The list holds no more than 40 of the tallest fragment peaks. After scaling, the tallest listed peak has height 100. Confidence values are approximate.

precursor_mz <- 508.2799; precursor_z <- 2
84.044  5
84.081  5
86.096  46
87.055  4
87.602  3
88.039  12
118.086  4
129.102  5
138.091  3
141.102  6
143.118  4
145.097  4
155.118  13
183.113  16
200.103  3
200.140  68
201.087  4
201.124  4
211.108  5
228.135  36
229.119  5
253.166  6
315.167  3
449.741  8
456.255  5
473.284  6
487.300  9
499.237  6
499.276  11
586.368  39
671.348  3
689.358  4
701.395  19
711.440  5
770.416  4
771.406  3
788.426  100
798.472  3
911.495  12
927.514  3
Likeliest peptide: NLSDLRAQV (very strong)
Elemental formula: C42H74N14O15; Theoretical neutral mass: 1014.5458 Da; Mass error: -0.6 ppm; Cleavages seen: 6 of 8; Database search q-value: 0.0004; Protein's organism: Homo sapiens; Stretches of unproven order: N1-L2, R6-A7
Annotation: imm. Q-17 (84.044) | imm. L/I (86.096) | a1 (87.055) | imm. D (88.039) | y1 (118.086) | internal LS-18 (183.113) | internal AQ (200.103) | a2 (200.140) | internal LS (201.124) | b2-17 (211.108) | b2 (228.135) | y2-17 (229.119) | b3 (315.167) | b8(2+) (449.741) | y4-17 (456.255) | y4 (473.284) | precursor-18(2+) (499.276) | y5 (586.368) | y6 (701.395) | b7 (770.416) | y7-17 (771.406) | y7 (788.426)

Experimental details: The sample is from Homo sapiens. Sample conditions: run type: fraction series; strain: SK-N-MC expressing HLA-A*02:01; material: cells; health: Ewing sarcoma; treatment: interferon gamma; dose: 100 IU/mL; time: 24 h; extract: HLA class I peptides (bb7.2 immunoprecipitation); fraction: 7. The peptides were measured without protease digestion. Instrument: Orbitrap Fusion, HCD.